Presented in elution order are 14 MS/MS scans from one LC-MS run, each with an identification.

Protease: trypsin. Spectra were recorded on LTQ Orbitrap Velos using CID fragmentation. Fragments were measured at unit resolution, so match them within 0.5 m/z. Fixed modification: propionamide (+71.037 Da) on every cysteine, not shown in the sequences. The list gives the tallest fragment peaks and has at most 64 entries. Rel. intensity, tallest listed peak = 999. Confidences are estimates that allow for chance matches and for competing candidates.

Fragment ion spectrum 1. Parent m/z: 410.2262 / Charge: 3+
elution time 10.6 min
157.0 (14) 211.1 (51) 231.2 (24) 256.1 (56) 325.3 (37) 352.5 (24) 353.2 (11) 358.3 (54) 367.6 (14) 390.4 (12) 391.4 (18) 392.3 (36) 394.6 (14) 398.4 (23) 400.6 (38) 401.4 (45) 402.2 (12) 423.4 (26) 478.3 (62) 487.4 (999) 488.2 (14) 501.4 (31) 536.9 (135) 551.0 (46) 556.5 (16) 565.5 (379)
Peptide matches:
#1 VGVPGDKDASRK (99%)
Molecular formula: C51H89N17O18
Mass error: -0.3 ppm
Cleavages seen: 4 of 11
Precursor neutral mass: 1227.657 Da
Marked peaks: y4²⁺ 231.2, b3 256.1, b5-H2O 392.3, y9²⁺ 487.4, y10²⁺ 536.9, y11²⁺ 565.5

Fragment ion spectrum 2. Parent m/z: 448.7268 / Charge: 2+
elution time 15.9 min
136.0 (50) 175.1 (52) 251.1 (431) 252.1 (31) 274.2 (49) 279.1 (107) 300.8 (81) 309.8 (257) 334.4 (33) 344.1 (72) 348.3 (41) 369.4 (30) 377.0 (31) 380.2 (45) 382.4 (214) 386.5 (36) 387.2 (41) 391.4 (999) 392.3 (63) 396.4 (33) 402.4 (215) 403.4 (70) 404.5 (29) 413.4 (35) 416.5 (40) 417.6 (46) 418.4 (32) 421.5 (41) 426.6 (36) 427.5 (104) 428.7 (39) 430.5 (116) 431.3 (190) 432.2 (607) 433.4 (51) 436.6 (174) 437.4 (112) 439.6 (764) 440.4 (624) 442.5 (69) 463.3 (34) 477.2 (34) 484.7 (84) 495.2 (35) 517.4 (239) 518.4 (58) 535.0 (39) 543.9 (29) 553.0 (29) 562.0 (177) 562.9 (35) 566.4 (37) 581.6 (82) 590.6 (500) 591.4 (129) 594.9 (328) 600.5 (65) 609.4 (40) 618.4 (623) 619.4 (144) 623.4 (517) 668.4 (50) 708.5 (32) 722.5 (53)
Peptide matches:
#1 DYTDKVR (99%)
Molecular formula: C38H61N11O14
Mass error: -1.0 ppm
Cleavages seen: 6 of 6
Precursor neutral mass: 895.439 Da
Marked peaks: y1 175.1, a2 251.1, y2 274.2, b2 279.1, y5-H2O²⁺ 300.8, y5²⁺ 309.8, b3 380.2, y6-H2O²⁺ 382.4, y6²⁺ 391.4, y3 402.4, y3 13C 403.4, p-H2O²⁺ 439.6, b4-H2O 477.2, b4 495.2, y4 517.4, y4 13C 518.4, y5-H2O 600.5, y5 618.4, y5 13C 619.4, b5 623.4, b6 722.5

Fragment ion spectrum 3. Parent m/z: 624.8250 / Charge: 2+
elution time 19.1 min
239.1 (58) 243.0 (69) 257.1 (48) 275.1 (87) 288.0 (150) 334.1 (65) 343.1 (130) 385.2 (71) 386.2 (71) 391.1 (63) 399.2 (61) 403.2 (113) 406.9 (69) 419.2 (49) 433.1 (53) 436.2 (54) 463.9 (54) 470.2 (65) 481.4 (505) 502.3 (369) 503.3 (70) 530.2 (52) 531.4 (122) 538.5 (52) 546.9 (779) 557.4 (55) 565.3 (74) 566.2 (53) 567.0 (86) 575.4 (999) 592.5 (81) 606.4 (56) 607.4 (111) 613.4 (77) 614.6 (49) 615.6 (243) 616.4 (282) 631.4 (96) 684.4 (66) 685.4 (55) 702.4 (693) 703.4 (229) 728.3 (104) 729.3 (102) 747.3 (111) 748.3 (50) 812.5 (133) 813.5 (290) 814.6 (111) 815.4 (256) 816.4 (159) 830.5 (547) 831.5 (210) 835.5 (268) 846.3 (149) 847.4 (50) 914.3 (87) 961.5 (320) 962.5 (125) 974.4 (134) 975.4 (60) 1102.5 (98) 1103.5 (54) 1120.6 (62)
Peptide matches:
#1 VGMMQAEVQKK (99%)
Molecular formula: C52H93N15O16S2
Mass error: -0.9 ppm
Cleavages seen: 10 of 10
Precursor neutral mass: 1247.635 Da
Marked peaks: y2 275.1, b3 288.0, y3-H2O 385.2, y3-NH3 386.2, a4 391.1, y3 403.2, b4 419.2, y8²⁺ 481.4, y4 502.3, y4 13C 503.3, b5-NH3 530.2, y9²⁺ 546.9, y10²⁺ 575.4, y5-H2O 613.4, p-H2O²⁺ 615.6, y5 631.4, y6-H2O 684.4, y6 702.4, y6 13C 703.4, b7 747.3, b7 13C 748.3, y7-H2O 812.5, y7-NH3 813.5, y7-NH3 13C 814.6, y7 830.5, y7 13C 831.5, b8 846.3, b8 13C 847.4, y8 961.5, y8 13C 962.5, b9 974.4, b9 13C 975.4, b10 1102.5, b10 13C 1103.5

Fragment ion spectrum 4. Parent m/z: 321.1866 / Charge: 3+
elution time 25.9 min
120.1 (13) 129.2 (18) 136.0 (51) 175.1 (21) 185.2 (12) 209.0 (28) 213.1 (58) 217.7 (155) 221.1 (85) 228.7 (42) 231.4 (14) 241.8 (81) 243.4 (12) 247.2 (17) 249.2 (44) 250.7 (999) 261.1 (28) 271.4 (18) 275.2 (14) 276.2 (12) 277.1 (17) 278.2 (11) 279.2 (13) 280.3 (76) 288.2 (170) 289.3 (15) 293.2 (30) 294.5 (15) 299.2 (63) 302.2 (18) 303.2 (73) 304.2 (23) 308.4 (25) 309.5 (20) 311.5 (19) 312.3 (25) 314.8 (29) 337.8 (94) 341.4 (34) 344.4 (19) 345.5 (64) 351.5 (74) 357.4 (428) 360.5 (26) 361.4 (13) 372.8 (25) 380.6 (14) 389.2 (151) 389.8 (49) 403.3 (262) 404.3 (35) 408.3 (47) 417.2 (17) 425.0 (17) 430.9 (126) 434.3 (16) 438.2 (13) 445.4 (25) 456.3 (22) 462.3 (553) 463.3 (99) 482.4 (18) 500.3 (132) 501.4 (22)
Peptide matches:
#1 KIGYPDIR (99%)
Molecular formula: C44H72N12O12
Mass error: -1.3 ppm
Cleavages seen: 5 of 7
Precursor neutral mass: 960.538 Da
Marked peaks: imm. Y 136.0, y1 175.1, y4-H2O²⁺ 241.8, y4²⁺ 250.7, b5²⁺ 280.3, y2 288.2, b3 299.2, b6²⁺ 337.8, y3 403.3, y3 13C 404.3, b4 462.3, b4 13C 463.3, y4 500.3, y4 13C 501.4

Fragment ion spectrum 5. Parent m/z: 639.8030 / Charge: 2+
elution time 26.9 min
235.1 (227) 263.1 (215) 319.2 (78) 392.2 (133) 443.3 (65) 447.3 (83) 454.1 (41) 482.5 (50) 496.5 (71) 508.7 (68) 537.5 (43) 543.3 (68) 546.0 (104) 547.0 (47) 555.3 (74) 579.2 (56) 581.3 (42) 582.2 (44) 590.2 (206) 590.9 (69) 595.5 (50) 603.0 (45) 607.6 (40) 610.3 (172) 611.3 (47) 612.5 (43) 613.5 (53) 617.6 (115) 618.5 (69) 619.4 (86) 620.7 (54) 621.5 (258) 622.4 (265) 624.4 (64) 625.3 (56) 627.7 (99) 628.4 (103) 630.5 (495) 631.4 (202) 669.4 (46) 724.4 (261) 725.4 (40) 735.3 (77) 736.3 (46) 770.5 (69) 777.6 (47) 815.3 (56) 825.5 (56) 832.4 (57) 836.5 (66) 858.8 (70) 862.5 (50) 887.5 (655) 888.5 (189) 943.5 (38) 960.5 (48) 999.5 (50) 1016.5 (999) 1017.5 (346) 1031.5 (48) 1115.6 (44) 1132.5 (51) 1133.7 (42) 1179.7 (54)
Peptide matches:
#1 VYEYNYQATK (99%)
Molecular formula: C59H83N13O19
Mass error: -1.1 ppm
Cleavages seen: 9 of 9
Precursor neutral mass: 1277.591 Da
Marked peaks: a2 235.1, b2 263.1, y3 319.2, b3 392.2, y4 447.3, y8²⁺ 508.7, b4 555.3, y9²⁺ 590.2, y5 610.3, y5 13C 611.3, p-H2O²⁺ 630.5, b5 669.4, y6 724.4, y6 13C 725.4, b6-NH3 815.3, b6 832.4, y7 887.5, y7 13C 888.5, b7-NH3 943.5, b7 960.5, y8-NH3 999.5, y8 1016.5, y8 13C 1017.5, b8 1031.5, b9-NH3 1115.6, b9 1132.5, b9 13C 1133.7

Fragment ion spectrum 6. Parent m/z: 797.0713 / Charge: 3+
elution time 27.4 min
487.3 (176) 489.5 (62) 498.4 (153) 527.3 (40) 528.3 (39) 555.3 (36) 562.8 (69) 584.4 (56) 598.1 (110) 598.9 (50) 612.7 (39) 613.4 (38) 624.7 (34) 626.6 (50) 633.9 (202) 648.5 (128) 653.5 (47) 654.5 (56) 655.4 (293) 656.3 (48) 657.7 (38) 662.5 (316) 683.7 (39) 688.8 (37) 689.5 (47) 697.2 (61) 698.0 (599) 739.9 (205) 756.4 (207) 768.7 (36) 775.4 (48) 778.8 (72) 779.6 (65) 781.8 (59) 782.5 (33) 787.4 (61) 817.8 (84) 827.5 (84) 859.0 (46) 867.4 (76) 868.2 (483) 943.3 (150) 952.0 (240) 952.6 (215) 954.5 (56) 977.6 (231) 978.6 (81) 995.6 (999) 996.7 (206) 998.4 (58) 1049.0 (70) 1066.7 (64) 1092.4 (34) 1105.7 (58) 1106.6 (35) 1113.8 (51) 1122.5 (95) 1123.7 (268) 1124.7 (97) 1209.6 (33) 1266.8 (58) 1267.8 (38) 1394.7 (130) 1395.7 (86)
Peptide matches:
#1 AAEKPAEEGAVAAAGAPAATPAPDQK (99%)
Molecular formula: C102H165N29O37
Mass error: -0.0 ppm
Cleavages seen: 11 of 25
Precursor neutral mass: 2388.192 Da
Marked peaks: y4 487.3, y10²⁺ 498.4, b11²⁺ 527.3, y13²⁺ 598.1, y6 655.4, y6 13C 656.3, b15²⁺ 662.5, b16²⁺ 698.0, y7 756.4, b19²⁺ 817.8, y8 827.5, b20²⁺ 868.2, b22²⁺ 952.0, b10 954.5, y10-H2O 977.6, y10-H2O 13C 978.6, y10 995.6, y10 13C 996.7, y11 1066.7, b25²⁺ 1122.5, y12 1123.7, b14 1266.8, b14 13C 1267.8, b16 1394.7, b16 13C 1395.7

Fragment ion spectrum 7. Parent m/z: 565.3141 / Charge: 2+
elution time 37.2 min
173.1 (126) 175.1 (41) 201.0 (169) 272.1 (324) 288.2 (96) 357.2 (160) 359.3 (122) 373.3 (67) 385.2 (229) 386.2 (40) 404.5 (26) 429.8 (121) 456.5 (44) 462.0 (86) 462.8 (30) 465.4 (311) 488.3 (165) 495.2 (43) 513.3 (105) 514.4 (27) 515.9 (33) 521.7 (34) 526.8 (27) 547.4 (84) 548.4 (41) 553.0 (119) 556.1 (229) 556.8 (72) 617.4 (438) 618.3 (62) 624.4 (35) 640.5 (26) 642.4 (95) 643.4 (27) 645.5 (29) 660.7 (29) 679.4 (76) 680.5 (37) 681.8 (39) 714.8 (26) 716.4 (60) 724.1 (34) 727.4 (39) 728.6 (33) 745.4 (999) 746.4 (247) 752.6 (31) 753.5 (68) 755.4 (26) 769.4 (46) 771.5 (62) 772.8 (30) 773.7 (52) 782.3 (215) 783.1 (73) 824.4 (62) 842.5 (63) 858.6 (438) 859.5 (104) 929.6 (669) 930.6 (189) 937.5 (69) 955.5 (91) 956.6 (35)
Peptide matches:
#1 SLAIQEEALR (99%)
Molecular formula: C48H84N14O17
Mass error: -0.2 ppm
Cleavages seen: 8 of 9
Precursor neutral mass: 1128.614 Da
Marked peaks: a2 173.1, y1 175.1, b2 201.0, b3 272.1, y2 288.2, a4 357.2, y3 359.3, y6²⁺ 373.3, b4 385.2, b4 13C 386.2, y7²⁺ 429.8, y8²⁺ 465.4, y4 488.3, b5 513.3, b5 13C 514.4, p-H2O²⁺ 556.1, y5 617.4, y5 13C 618.3, b6-H2O 624.4, b6 642.4, b6 13C 643.4, y6-H2O 727.4, y6 745.4, y6 13C 746.4, b7-H2O 753.5, b7 771.5, b8-H2O 824.4, b8 842.5, y7 858.6, y7 13C 859.5, y8 929.6, y8 13C 930.6, b9-H2O 937.5, b9 955.5, b9 13C 956.6

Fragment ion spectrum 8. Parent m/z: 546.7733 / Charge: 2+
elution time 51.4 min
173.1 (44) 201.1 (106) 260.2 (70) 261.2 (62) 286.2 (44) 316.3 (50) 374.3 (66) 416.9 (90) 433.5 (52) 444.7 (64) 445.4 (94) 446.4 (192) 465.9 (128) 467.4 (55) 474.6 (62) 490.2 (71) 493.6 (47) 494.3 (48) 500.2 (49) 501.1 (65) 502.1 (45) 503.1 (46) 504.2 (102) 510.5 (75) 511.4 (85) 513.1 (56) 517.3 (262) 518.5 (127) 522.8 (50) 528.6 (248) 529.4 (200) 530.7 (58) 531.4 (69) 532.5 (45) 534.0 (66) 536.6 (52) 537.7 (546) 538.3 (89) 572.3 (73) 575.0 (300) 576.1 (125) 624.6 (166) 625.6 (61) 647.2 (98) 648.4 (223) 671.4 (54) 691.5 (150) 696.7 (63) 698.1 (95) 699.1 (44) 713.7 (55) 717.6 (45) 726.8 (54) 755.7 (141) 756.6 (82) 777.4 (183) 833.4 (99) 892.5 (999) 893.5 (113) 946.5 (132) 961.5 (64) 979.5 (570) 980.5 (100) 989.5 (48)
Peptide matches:
#1 ISDEMAWLK (99%)
Molecular formula: C49H77N11O15S
Mass error: -0.1 ppm
Cleavages seen: 8 of 8
Precursor neutral mass: 1091.532 Da
Marked peaks: a2 173.1, b2 201.1, y2 260.2, b3 316.3, b4 445.4, y3 446.4, y4 517.3, p-H2O²⁺ 537.7, b6 647.2, y5 648.4, y6 777.4, b7 833.4, y7 892.5, y7 13C 893.5, b8 946.5, y8-H2O 961.5, y8 979.5, y8 13C 980.5

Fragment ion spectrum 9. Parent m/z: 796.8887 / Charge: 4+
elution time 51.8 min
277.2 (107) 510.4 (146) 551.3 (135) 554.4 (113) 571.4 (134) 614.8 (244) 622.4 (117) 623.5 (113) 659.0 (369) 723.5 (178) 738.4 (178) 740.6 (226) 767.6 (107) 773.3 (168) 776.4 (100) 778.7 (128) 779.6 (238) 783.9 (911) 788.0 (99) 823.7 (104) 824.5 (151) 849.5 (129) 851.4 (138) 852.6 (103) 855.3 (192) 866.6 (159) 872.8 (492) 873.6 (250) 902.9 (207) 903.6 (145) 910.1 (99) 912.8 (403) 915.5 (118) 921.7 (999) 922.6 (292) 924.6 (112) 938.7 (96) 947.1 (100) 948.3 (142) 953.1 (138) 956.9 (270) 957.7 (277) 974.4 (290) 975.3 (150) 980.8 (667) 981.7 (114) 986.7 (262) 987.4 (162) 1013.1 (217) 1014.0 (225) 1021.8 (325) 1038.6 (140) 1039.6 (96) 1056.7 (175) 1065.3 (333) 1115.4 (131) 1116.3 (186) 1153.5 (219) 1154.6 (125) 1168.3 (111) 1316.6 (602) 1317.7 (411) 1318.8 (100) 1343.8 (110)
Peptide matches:
#1 VQTLEGPVMTSEAPVSFEKESSGATAATMTK (99%)
Molecular formula: C135H222N34O50S2
Mass error: -1.8 ppm
Cleavages seen: 15 of 30
Precursor neutral mass: 3183.526 Da
Marked peaks: y5 551.3, b5-NH3 554.4, b5 571.4, y18³⁺ 614.8, y6 622.4, y7 723.5, y8-H2O 776.4, y23³⁺ 788.0, y16²⁺ 823.7, b8 824.5, y9 851.4, y17²⁺ 872.8, y18²⁺ 921.7, y10 938.7, y28³⁺ 953.1, y19²⁺ 956.9, y29³⁺ 986.7, y20²⁺ 1021.8, b10-H2O 1038.6, y21²⁺ 1065.3, b13 1343.8

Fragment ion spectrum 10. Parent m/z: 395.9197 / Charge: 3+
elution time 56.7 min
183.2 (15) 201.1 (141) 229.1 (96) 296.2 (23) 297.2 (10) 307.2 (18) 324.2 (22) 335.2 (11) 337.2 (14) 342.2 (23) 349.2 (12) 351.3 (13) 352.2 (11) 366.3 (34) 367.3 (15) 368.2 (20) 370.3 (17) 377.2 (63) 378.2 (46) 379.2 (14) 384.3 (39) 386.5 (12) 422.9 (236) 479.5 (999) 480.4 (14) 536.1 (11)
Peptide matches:
#1 DLLLLTIEKK (90%)
Molecular formula: C55H100N12O16
Mass error: -0.6 ppm
Cleavages seen: 3 of 9
Precursor neutral mass: 1184.737 Da
Marked peaks: a2 201.1, b2 229.1, b3-H2O 324.2, b3 342.2, y6²⁺ 366.3, y7²⁺ 422.9, y8²⁺ 479.5

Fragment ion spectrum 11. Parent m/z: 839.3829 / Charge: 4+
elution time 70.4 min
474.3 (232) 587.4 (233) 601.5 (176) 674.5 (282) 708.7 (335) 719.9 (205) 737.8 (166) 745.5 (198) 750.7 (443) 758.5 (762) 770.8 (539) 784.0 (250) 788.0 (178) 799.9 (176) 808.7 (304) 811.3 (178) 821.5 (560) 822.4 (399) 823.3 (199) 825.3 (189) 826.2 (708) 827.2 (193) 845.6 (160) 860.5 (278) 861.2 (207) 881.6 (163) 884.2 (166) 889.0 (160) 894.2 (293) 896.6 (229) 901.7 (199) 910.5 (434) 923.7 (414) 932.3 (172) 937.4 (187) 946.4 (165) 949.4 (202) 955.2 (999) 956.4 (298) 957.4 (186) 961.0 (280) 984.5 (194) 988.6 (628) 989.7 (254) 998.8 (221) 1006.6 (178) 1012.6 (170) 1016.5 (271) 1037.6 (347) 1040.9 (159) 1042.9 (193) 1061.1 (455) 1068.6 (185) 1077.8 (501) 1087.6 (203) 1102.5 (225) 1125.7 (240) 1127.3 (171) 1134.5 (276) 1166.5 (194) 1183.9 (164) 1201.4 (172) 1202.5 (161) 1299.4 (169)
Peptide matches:
#1 NDFAGDATYFVSGTM[Oxidation]ATSESQAVQDASIDLAR (90%)
Molecular formula: C141H216N38O55S
Mass error: +0.9 ppm
Cleavages seen: 11 of 31
Precursor neutral mass: 3353.502 Da
Marked peaks: y4 474.3, y5 587.4, y6 674.5, y7 745.5, y8 860.5, y17²⁺ 881.6, b9-H2O 937.4, y18²⁺ 955.2, y9 988.6, y9 13C 989.7, y21²⁺ 1077.8, y10 1087.6, b10 1102.5, b22-H2O²⁺ 1125.7, y22²⁺ 1127.3, b22²⁺ 1134.5, b11 1201.4, b11 13C 1202.5

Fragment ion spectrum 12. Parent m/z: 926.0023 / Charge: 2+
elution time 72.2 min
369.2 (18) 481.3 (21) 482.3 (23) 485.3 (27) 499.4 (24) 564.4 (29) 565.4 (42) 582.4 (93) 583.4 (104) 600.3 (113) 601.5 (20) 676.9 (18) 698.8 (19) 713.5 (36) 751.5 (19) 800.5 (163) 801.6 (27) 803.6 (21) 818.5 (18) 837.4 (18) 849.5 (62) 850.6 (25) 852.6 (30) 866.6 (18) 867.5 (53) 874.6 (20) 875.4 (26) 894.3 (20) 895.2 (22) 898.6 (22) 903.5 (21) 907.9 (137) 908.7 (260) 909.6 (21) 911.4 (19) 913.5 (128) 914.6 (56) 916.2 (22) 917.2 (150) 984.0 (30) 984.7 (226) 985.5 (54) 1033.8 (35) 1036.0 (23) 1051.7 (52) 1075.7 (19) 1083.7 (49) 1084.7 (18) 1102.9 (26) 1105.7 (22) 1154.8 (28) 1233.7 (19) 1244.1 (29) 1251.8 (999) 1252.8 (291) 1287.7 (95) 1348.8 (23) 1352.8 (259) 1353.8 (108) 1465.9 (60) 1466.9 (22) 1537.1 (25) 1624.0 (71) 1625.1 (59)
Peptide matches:
#1 QVSALTPAVAISIDYFR (99%)
Molecular formula: C85H135N21O25
Mass error: -2.0 ppm
Cleavages seen: 11 of 16
Precursor neutral mass: 1849.990 Da
Marked peaks: b4-NH3 369.2, b5-H2O 481.3, b5-NH3 482.3, y3 485.3, b5 499.4, b6-H2O or y4-H2O 582.4, b6-NH3 583.4, y4 or b6 600.3, y5 713.5, b8-NH3 751.5, y6 800.5, y6 13C 801.6, y15-H2O²⁺ 803.6, b9-H2O 849.5, b9 867.5, y7 913.5, y7 13C 914.6, p-H2O²⁺ 917.2, y8 984.7, y8 13C 985.5, b11-H2O 1033.8, b11 1051.7, y9 1083.7, y9 13C 1084.7, y10 1154.8, y11 1251.8, y11 13C 1252.8, b14-H2O 1348.8, y12 1352.8, y12 13C 1353.8, y13 1465.9, y13 13C 1466.9, y15 1624.0, y15 13C 1625.1

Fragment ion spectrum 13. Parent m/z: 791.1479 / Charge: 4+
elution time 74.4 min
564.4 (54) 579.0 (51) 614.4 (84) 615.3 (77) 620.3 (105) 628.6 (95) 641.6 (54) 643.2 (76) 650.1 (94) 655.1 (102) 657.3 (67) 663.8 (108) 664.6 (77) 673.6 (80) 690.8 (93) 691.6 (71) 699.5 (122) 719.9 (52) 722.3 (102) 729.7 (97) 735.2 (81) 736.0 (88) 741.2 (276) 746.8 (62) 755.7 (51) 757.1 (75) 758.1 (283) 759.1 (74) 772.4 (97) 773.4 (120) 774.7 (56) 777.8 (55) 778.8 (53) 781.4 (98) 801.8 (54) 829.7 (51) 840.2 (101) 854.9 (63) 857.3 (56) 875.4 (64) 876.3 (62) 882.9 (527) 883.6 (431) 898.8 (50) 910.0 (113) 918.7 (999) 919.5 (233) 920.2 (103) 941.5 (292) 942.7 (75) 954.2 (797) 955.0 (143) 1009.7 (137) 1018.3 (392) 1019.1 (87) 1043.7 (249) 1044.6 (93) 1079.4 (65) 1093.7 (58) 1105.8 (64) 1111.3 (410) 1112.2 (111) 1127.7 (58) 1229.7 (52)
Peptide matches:
#1 TKENAVNAIWQAAYSADVWPASIHDLYK (99%)
Molecular formula: C145H213N37O43
Mass error: +0.2 ppm
Cleavages seen: 10 of 27
Precursor neutral mass: 3160.562 Da
Marked peaks: b10²⁺ 564.4, b11²⁺ 628.6, y5-H2O 657.3, b12²⁺ 663.8, b13²⁺ 699.5, y19³⁺ 741.2, y13²⁺ 758.1, b14²⁺ 781.4, y7 875.4, y15²⁺ 882.9, y16²⁺ 918.7, b9 941.5, b9 13C 942.7, y17²⁺ 954.2, y18²⁺ 1018.3, y9 1043.7, y9 13C 1044.6, y19²⁺ 1111.3, b10 1127.7, y10 1229.7

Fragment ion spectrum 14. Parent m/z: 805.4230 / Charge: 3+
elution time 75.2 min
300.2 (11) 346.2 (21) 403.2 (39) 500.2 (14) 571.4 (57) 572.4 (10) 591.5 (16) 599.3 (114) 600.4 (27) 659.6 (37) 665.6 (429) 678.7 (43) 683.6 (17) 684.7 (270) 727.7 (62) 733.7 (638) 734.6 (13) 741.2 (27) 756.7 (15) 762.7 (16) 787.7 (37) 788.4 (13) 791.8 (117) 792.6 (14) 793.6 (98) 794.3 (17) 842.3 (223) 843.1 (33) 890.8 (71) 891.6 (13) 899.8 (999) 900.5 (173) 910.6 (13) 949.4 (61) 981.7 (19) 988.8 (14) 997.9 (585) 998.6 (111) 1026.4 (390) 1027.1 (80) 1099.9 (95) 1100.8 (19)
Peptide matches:
#1 ESFGPVDTTDAISLAVTHALTIR (99%)
Molecular formula: C106H172N28O36
Mass error: -0.7 ppm
Cleavages seen: 8 of 22
Precursor neutral mass: 2413.247 Da
Marked peaks: b3-H2O 346.2, b4-H2O 403.2, b6-H2O 599.3, b6-H2O 13C 600.4, y19³⁺ 665.6, y20³⁺ 684.7, y21³⁺ 733.7, y14²⁺ 741.2, y15²⁺ 791.8, b16-H2O²⁺ or y7-H2O 793.6, y16²⁺ 842.3, y17²⁺ 899.8, y18²⁺ 949.4, y19²⁺ 997.9, y20²⁺ 1026.4, y21²⁺ 1099.9